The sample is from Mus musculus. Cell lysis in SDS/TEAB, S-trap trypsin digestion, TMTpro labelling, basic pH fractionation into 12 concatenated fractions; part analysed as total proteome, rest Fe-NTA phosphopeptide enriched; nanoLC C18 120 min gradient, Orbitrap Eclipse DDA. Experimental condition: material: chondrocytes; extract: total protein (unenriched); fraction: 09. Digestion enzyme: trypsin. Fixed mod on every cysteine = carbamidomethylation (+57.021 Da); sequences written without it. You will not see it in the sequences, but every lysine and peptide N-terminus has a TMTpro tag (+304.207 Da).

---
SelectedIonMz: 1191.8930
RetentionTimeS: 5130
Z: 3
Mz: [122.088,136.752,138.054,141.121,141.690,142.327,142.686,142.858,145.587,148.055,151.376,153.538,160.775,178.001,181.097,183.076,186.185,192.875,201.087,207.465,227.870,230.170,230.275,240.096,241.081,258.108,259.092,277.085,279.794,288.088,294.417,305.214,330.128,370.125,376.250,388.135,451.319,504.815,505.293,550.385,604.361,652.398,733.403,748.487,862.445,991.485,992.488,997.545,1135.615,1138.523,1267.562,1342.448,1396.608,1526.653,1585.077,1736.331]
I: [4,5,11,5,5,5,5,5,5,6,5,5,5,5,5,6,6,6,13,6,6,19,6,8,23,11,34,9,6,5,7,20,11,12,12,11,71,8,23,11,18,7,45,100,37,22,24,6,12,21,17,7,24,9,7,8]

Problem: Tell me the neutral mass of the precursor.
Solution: First m/z − 1.00728, then × 3: 3572.657 Da.

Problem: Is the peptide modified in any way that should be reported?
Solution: Yes, namely oxidation on M7.

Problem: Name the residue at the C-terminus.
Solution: Residue: lysine (K).

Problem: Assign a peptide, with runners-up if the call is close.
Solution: AEVEEEM[+15.9949]EEEEAEEEQVVEEEPTVK
Conf.: very high, 99%

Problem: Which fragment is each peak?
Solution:
* 183.076 = internal-EA-H2O
* 201.087 = internal-EA
* 240.096 = internal-EQ-H2O
* 241.081 = internal-EE-H2O
* 258.108 = internal-EQ
* 259.092 = internal-EE
* 277.085 = internal-EM[+15.9949]
* 305.214 = cleaved tag
* 330.128 = internal-EEA
* 370.125 = internal-EEE-H2O
* 376.250 = b1
* 388.135 = internal-EEE
* 451.319 = y1
* 505.293 = b2
* 550.385 = y2
* 604.361 = b3
* 733.403 = b4
* 748.487 = y4
* 862.445 = b5
* 991.485 = b6
* 992.488 = b6 iso1
* 1135.615 = y7
* 1138.523 = b7
* 1267.562 = b8
* 1396.608 = b9

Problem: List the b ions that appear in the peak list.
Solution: b1, b2, b3, b4, b5, b6, b7, b8 and b9.

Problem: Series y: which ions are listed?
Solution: y1, y2, y4 and y7.

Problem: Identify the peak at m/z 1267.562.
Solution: m/z 1267.562 is assigned as b8, that is, the first 8 residues (AEVEEEME), charge 1+.